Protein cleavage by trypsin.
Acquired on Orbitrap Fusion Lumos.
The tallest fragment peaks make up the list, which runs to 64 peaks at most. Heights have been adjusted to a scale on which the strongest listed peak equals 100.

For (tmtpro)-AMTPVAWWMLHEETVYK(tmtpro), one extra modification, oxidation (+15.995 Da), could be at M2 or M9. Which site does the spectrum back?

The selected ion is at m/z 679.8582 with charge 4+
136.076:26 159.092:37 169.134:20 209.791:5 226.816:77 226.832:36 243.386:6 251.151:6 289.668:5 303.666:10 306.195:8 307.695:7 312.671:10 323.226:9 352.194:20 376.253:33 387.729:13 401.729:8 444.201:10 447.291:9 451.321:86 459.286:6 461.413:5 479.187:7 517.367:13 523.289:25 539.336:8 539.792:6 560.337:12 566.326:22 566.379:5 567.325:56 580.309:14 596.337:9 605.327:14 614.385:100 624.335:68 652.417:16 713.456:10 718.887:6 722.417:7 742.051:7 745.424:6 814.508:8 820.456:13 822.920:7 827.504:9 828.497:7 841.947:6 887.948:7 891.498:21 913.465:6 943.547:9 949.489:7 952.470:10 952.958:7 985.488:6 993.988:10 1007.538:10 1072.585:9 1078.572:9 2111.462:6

The site of modification is M2; the peptide is (tmtpro)-AM(ox)TPVAWWMLHEETVYK(tmtpro). M2 accounts for b2+ at 523.289, b3+ at 624.335 and b6+ at 891.498, which M9 cannot do.

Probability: 99%
Interpreted peaks:
136.076: imm Y
159.092: imm W
251.151: internal LH
307.695: y2++
376.253: b1+
444.201: internal AWW
451.321: y1+
459.286: b2-CH4SO+
523.289: b2+
560.337: b3-CH4SO+
596.337: a3+
605.327: y7++
614.385: y2+
624.335: b3+
713.456: y3+
718.887: y9-NH3++
814.508: y4+
820.456: b5+
822.920: b11++
891.498: b6+
913.465: y11++
943.547: y5+
1072.585: y6+